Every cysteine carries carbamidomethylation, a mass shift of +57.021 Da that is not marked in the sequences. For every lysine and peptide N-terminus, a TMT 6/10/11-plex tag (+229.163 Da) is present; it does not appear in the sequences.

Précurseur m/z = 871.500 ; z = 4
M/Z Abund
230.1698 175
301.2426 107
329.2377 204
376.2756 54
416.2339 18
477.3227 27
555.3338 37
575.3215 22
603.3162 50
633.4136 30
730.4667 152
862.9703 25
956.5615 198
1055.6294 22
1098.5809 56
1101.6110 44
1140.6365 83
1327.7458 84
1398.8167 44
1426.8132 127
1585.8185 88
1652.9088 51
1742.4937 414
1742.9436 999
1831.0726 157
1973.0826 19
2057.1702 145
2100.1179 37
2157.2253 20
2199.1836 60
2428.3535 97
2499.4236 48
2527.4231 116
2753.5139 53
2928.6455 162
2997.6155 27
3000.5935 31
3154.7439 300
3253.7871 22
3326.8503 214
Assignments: y1 +K (376.28) | y4 +GSI (633.41) | y5 +P (730.47) | y7 +PE (956.56) | y8 +V (1055.63) | y13 (1831.07) | y15 +PE (2057.17) | y21 (2928.65) | y23 +PE (3154.74) | b1 +V (329.24) | b3 +PE (555.33) | b8 (1327.75) | b9 +V (1426.81) | b11 +PE (1652.91) | b16 (2428.35) | b17 +V (2527.42) | b19 +PE (2753.51) | a1 (301.24) | a9 (1398.82) | a17 (2499.42) | whole tag (230.17)
Candidates, best first:
  VPEPGCTKVPEPGYTKVPEPGSIK (prob. 0.90)
Modified residues: only the fixed ones; Elemental formula: C147[13C]16H264N32[15N]4O44S; Calculated monoisotopic mass: 3481.9666 Da; Matched intensity: 51%; Bond coverage: 10 of 23; Protein's organism: Homo sapiens

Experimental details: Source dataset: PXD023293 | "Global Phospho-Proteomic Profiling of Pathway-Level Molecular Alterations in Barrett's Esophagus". In terms of species, the sample is from Homo sapiens. Sample conditions: material: esophageal biopsy; multiplexed: Barrett's esophagus, paired adjacent normal and non-Barrett's control biopsies. Protease: trypsin. Measurements were performed with Q Exactive HF-X as the instrument. Fragments with a clear isotope pattern were recalculated as singly charged ions.